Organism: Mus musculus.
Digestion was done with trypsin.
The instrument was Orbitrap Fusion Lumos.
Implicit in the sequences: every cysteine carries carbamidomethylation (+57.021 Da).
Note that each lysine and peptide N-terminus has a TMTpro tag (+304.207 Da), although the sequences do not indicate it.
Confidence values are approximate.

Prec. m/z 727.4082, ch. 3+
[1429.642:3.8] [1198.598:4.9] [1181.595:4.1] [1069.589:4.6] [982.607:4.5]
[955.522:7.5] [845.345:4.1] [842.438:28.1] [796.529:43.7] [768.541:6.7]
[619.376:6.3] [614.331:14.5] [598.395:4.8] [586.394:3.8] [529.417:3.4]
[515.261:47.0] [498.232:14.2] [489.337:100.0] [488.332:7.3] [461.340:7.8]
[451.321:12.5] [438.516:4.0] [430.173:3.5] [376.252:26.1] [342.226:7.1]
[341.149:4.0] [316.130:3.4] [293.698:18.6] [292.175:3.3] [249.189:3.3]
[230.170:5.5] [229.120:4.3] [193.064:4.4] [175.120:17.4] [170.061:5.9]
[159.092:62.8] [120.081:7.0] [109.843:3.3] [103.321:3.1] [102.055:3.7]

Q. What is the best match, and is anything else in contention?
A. ALPPLWENLDLVPAGDR
Assignment confidence: 0.99

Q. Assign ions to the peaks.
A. 102.06 is E immonium, 159.09 is W immonium, 175.12 is y1+, 229.12 is int(LD), 316.13 is int(WE), 341.15 is int(PAGD), 376.25 is b1+, 430.17 is int(WEN), 461.34 is a2+, 489.34 is b2+, 498.23 is y5-NH3+, 515.26 is y5+, 586.39 is b3+, 614.33 is y6+, 796.53 is b5+, 842.44 is y8+, 955.52 is y9+, 982.61 is b6+, 1181.60 is y11-NH3+, 1198.60 is y11+

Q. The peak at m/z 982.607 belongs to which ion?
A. The ion at m/z 982.607 is b6+, corresponding to the first 6 residues (ALPPLW), charge 1+.

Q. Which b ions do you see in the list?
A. b1, b2, b3, b5 and b6.

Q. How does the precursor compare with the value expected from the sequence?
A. The error is +3.0 ppm, given a calculated m/z of 727.4060.

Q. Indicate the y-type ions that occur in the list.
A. y1, y5, y6, y8, y9 and y11.